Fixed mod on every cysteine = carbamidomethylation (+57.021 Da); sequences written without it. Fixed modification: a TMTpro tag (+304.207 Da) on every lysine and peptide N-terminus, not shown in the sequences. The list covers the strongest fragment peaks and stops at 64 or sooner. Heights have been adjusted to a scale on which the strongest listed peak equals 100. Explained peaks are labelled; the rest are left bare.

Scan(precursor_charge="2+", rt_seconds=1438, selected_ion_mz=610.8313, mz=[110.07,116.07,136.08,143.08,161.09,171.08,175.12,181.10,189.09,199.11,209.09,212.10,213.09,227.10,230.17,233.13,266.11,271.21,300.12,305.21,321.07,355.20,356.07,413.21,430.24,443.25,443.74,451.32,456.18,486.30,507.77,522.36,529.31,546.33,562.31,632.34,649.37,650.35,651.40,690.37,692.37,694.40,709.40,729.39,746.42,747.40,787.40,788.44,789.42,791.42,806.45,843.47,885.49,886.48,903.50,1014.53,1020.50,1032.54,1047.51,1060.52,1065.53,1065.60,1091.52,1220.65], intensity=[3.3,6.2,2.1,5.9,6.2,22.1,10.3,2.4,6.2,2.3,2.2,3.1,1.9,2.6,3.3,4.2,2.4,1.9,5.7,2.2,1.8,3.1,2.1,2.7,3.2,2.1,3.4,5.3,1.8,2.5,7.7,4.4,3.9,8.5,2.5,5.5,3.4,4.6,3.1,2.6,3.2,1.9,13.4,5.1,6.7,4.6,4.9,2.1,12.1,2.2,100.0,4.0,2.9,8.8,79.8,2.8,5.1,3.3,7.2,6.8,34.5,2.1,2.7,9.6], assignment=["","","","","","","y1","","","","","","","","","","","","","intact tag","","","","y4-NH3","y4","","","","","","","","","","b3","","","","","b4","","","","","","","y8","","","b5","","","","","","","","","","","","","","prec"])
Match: EGAQTPTGR - fairly high
Molecular formula: C44[13C]7H86N14[15N]2O18
Theoretical neutral mass: 1219.6482 Da
Mass error: -0.1 ppm
Intensity explained: 8%
Bond coverage: 5 of 8
Source protein: Mediator of DNA damage checkpoint protein 1 (Mdc1, Q5PSV9)
Position in protein: 619-627
Protein's organism: Mus musculus

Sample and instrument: Sample: Mus musculus. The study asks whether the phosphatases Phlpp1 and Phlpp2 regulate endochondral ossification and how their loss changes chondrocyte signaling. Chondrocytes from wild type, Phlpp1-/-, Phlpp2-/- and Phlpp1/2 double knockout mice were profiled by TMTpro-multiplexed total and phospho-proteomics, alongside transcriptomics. Cell lysis in SDS/TEAB, S-trap trypsin digestion, TMTpro labelling, basic pH fractionation into 12 concatenated fractions; part analysed as total proteome, rest Fe-NTA phosphopeptide enriched; nanoLC C18 120 min gradient, Orbitrap Eclipse DDA. Sample details: material: chondrocytes; extract: total protein (unenriched); fraction: 12. The protease used was trypsin.